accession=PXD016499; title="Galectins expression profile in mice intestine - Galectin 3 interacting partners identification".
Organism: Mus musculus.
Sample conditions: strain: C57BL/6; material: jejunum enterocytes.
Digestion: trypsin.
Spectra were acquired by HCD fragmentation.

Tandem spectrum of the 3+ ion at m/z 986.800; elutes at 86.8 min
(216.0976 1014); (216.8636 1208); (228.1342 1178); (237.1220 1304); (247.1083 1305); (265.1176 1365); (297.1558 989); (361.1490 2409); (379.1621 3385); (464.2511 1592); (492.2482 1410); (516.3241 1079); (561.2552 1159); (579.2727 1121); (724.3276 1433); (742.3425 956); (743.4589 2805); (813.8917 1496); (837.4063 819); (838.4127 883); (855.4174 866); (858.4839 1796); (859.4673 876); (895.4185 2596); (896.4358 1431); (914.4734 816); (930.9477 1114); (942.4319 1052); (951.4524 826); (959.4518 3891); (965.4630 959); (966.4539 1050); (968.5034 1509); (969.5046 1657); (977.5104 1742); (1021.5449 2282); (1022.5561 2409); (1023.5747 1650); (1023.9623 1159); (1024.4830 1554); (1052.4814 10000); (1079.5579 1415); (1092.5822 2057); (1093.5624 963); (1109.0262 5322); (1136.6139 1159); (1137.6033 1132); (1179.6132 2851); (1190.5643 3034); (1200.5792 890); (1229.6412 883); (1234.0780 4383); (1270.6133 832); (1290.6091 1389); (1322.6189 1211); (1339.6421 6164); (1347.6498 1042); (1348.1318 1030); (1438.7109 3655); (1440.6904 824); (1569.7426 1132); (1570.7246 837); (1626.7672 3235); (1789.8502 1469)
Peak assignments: 216.0976 int. TN | 228.1342 int. NL | 237.1220 a2 | 247.1083 b2-H2O | 265.1176 b2 | 361.1490 b3-H2O | 379.1621 b3 | 464.2511 a4 | 492.2482 b4 | 516.3241 y4 | 579.2727 b5 | 724.3276 b6-H2O | 742.3425 b6 | 743.4589 y6 | 813.8917 y14++ | 837.4063 b7-H2O | 838.4127 b7-NH3 | 855.4174 b7 | 858.4839 y7 | 895.4185 y15++ | 930.9477 y16++ | 959.4518 y17++ | 1021.5449 y8 | 1022.5561 y8 M+1 | 1023.9623 y18++ | 1052.4814 y19++ | 1092.5822 y9 | 1109.0262 y20++ | 1179.6132 y10 | 1190.5643 y21++ | 1234.0780 y22++ | 1290.6091 y23++ | 1322.6189 y11-NH3 | 1339.6421 y11 | 1347.6498 y24++ | 1438.7109 y12 | 1569.7426 y13 | 1626.7672 y14 | 1789.8502 y15
Peptide: YTNLSYIGEGAYGMVC(+57.02)SAYDNLNKVR
Conf.: 0.99
Mods: carbamidomethylation on C16; Monoisotopic mass: 2957.3688 Da; Intensity explained: 76%; Bond coverage: 20 of 25; Measured neutral mass: 2957.378 Da